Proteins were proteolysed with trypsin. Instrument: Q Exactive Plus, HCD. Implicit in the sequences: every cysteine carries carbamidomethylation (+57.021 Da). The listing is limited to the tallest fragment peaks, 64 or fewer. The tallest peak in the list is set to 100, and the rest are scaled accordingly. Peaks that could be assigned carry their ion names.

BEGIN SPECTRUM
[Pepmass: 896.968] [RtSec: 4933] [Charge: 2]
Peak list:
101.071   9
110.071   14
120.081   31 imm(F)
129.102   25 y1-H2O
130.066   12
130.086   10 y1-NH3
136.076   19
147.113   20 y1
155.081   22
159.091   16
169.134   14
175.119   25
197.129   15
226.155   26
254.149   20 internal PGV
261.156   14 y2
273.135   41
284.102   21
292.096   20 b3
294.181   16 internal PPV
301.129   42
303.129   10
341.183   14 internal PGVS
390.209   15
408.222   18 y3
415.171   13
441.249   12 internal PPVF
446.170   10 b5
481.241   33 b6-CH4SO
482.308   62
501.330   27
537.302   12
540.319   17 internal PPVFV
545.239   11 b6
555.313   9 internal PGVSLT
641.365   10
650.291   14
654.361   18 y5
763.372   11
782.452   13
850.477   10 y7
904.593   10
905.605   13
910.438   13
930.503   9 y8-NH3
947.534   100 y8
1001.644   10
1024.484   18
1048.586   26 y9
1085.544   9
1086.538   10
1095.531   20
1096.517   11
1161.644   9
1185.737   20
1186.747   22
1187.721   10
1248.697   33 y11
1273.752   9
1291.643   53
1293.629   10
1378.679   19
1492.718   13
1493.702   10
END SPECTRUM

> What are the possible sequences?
{"SGM[+15.9949]PGVSLTPPVFVFNK": 0.99}
Further peaks fit a co-eluting peptide: IRDNLGISTDNLTSPSPPVLIPPLR, charge 3, m/z 895.83; its peaks: 175.119 is y1, 482.308 is y4, 782.452 is b7, 904.593 is y8, 1001.644 is y9, 1185.737 is y11